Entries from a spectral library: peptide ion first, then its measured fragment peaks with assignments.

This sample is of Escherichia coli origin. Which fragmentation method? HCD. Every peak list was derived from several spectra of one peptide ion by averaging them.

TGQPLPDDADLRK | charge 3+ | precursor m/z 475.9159
```
101.071 0.84 (Q immonium)
102.055 0.10
103.275 0.04
104.053 0.05
110.072 0.25
113.071 0.04
115.087 0.05
120.081 0.21
129.066 0.09
129.102 0.51 (y1-H2O)
130.086 0.29 (y1-NH3)
131.082 0.20 (a2)
136.076 0.24
141.066 0.08 (b2-H2O)
143.118 0.05
147.113 0.39 (y1)
157.097 0.08
158.092 0.08 (internal GQ-CO)
159.077 0.47 (b2)
169.061 0.06
169.134 0.07
171.113 0.03
173.129 0.07
175.119 0.36
176.103 0.24
181.097 0.08
183.113 0.04
183.149 1.00
185.092 0.10 (internal PD-CO)
186.087 0.15 (internal GQ)
187.108 0.10
197.129 0.06
200.139 0.07 (y3-NH3++)
201.124 0.08
204.134 0.11
208.108 0.04
209.092 0.08
213.087 0.14 (internal PD)
226.119 0.07 (internal QP)
235.144 0.07
244.129 0.07
246.157 0.15
246.181 0.09
259.141 0.09 (a3)
261.156 0.10
287.135 0.17 (b3)
288.203 0.18
303.215 0.04 (y2)
328.113 0.13 (internal PDD)
384.188 0.03 (b4)
416.298 0.49 (y3)
465.238 0.53 (y8++)
514.178 0.09 (internal PDDAD)
531.326 0.11 (y4)
589.294 0.07
602.362 0.17 (y5)
648.302 0.04
717.389 0.26 (y6)
801.373 0.17
832.415 0.28 (y7)
912.450 0.04 (y8-NH3)
929.469 0.90 (y8)
```
Match confidence: high, 99%

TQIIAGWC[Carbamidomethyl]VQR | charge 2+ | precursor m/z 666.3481
```
101.071 0.10 (Q immonium)
102.055 0.04
110.071 0.11
112.087 0.04 (R-NH3 immonium)
115.087 0.04
116.071 0.04
119.081 0.38
120.080 0.12
129.066 0.04
129.102 0.22
130.086 0.06
133.043 0.05 (C(cam) immonium)
136.076 0.27
141.066 0.04
143.118 0.05
147.113 0.10
157.133 0.04
158.092 0.09 (y1-NH3)
159.092 0.09 (W immonium)
169.061 0.04
171.113 0.04
173.128 0.05
175.119 0.35 (y1)
183.149 0.06
185.129 0.07
185.165 0.37
186.087 0.09
187.144 0.04
195.076 0.20
197.128 0.05
199.180 0.26
201.123 0.06
202.118 0.05 (a2)
211.144 0.07
212.103 0.08 (b2-H2O)
213.159 0.20
215.138 0.04
217.081 0.05
227.175 0.17
228.134 0.08
229.117 0.04
230.113 1.00 (b2)
243.134 0.05
249.160 0.11
269.124 0.05
286.148 0.07 (y2-NH3)
288.203 0.05
298.212 0.04 (internal IIA)
342.203 0.07
343.197 0.22 (b3)
561.298 0.06
562.276 0.06 (y4)
632.337 0.09
733.385 0.07
748.354 0.05 (y5)
761.378 0.09
805.376 0.24 (y6)
860.448 0.08
876.413 0.36 (y7)
933.498 0.05
989.497 0.29 (y8)
1102.580 0.21 (y9)
1119.563 0.09
1120.545 0.09
```
Match confidence: high, 99%

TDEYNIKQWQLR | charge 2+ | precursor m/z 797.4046
```
101.071 0.11 (Q immonium)
120.081 0.08
129.102 0.12
136.076 0.16 (Y immonium)
159.092 0.07 (W immonium)
165.070 0.09
175.119 0.22 (y1)
201.087 0.13
217.082 0.12 (b2)
226.119 0.22
232.141 0.11
262.086 0.07
276.101 0.10
299.172 0.10
303.440 0.19
346.124 0.18 (b3)
361.195 0.11
434.238 0.09
452.229 0.33
507.255 0.09
508.233 0.09
515.274 0.13
572.269 0.07
579.271 0.28
581.271 0.08 (b9-NH3++)
602.339 0.14 (y4)
607.302 0.07
614.343 0.11
623.232 0.08 (b5)
624.847 0.09 (y9++)
648.821 0.12
657.331 0.08
672.313 0.08
678.338 0.23
680.829 0.12
689.362 0.14 (y10++)
696.320 0.08
698.361 0.12
705.327 0.18
730.401 0.23 (y5)
736.323 0.09 (b6)
742.391 0.09
788.398 0.21 (precursor-H2O++)
806.401 0.12
812.410 0.11
823.429 0.13
839.452 0.74
858.498 0.28 (y6)
865.411 0.07
887.431 0.18
899.438 0.14
903.450 1.00
967.505 0.11
971.575 0.10 (y7)
994.510 0.12
1012.516 0.17
1014.492 0.11
1031.505 0.09
1081.545 0.09
1085.618 0.13 (y8)
1099.554 0.12
1213.608 0.11
1214.587 0.09
1488.690 0.07
```
Match confidence: high, 99%